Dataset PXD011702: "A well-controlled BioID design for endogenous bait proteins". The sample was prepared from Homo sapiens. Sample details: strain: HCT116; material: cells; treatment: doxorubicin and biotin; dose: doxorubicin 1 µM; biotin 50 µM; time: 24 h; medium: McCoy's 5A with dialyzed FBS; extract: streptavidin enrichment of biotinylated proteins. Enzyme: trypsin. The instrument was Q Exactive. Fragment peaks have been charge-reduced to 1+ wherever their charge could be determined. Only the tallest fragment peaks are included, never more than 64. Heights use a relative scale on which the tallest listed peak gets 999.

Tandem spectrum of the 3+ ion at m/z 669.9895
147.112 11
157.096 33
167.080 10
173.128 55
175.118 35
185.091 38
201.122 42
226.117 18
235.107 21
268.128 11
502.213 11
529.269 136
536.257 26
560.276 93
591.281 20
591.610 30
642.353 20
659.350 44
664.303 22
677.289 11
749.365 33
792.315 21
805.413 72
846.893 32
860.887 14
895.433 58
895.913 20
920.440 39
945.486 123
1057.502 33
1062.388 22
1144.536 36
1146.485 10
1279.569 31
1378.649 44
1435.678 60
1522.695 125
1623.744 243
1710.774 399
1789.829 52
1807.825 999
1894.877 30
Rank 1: LSPSTSGPHSHDYLPQER, 99%
PTMs: none | Explained intensity: 81% | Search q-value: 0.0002 | Taxon: Homo sapiens | Residues whose order the peaks leave open: P8-H9, P15-E17
Fragment assignments:
147.112 11 ?
157.096 33 int SP-CO
167.080 10 int SP-H2O
173.128 55 a2
175.118 35 y1
185.091 38 int SP
201.122 42 b2
226.117 18 int PQ
235.107 21 ?
268.128 11 ?
502.213 11 ?
529.269 136 y4
536.257 26 ?
560.276 93 ?
591.281 20 ?
591.610 30 ?
642.353 20 y5
659.350 44 ?
664.303 22 parent-NH3³⁺
677.289 11 ?
749.365 33 ?
792.315 21 ?
805.413 72 y6
846.893 32 y15-H2O²⁺
860.887 14 ?
895.433 58 ?
895.913 20 y16-NH3²⁺
920.440 39 y7
945.486 123 ?
1057.502 33 y8
1062.388 22 ?
1144.536 36 y9
1146.485 10 ?
1279.569 31 ?
1378.649 44 y11
1435.678 60 y12
1522.695 125 y13
1623.744 243 y14
1710.774 399 y15
1789.829 52 y16-H2O
1807.825 999 y16
1894.877 30 y17